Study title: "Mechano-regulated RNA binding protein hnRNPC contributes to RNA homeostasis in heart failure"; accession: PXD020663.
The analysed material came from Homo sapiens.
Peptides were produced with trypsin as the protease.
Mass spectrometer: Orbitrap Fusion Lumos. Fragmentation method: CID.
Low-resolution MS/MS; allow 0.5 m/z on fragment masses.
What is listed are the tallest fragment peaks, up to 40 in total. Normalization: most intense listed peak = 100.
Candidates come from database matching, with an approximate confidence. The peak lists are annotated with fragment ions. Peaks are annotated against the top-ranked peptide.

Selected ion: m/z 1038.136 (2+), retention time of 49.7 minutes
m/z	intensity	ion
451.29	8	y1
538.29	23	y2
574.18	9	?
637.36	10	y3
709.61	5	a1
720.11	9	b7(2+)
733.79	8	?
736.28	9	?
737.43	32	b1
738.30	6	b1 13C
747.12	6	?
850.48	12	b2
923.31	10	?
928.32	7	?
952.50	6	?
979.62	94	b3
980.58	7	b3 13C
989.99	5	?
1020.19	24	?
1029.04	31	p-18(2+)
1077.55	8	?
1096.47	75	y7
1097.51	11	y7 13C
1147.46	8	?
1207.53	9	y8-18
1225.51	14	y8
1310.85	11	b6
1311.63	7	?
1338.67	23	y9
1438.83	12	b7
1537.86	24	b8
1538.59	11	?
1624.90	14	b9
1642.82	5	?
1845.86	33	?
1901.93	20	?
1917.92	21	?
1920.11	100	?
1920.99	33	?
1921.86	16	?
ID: (tmtpro)-K(tmtpro)LEPAYQVSK(tmtpro), probability 0.99
Modifications: a TMTpro tag on the N-terminus, a TMTpro tag on K1 and a TMTpro tag on K10 | Intensity explained: 56% | Cleavages seen: 7 of 9 | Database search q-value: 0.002 | Taxon: Homo sapiens | Residues whose order the peaks leave open: P4-Y6